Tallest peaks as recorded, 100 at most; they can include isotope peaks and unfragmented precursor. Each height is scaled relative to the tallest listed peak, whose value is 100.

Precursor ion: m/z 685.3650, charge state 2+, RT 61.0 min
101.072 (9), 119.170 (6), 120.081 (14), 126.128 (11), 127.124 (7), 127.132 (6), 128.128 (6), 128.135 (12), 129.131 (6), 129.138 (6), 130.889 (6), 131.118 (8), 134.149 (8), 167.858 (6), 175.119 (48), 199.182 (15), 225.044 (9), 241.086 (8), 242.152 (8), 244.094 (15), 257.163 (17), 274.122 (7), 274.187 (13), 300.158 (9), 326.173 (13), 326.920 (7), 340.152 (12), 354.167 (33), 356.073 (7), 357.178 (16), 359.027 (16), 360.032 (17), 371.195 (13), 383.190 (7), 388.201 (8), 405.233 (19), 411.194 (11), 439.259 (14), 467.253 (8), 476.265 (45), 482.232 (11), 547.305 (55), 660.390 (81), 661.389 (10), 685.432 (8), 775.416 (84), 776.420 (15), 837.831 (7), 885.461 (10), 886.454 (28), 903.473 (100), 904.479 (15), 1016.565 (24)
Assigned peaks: immonium Q = 101.072, y1 = 175.119, b2 = 241.086, int IQ = 242.152, int QD = 244.094, y2-NH3 = 257.163, int AAM = 274.122, y2 = 274.187, int DLA = 300.158, a3 = 326.173, b3 = 354.167, int IQD = 357.178, int DLAA = 371.195, y3-NH3 = 388.201, y3 = 405.233, a4 = 439.259, b4 = 467.253, y4 = 476.265, y5 = 547.305, y6 = 660.390, y6 iso1 = 661.389, y7 = 775.416, y7 iso1 = 776.420, y8-H2O = 885.461, y8-NH3 = 886.454, y8 = 903.473, y8 iso1 = 904.479, y9 = 1016.565
Candidate: Q[Ammonia-loss]EIIQDLAAMVR
Confidence in the match: likely, 70%

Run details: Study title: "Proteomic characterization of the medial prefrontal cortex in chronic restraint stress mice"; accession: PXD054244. The sample was prepared from Mus musculus. Sample details: material: medial prefrontal cortex. Enzymatic digestion was performed using trypsin. Note that the instrument was Orbitrap Fusion Lumos.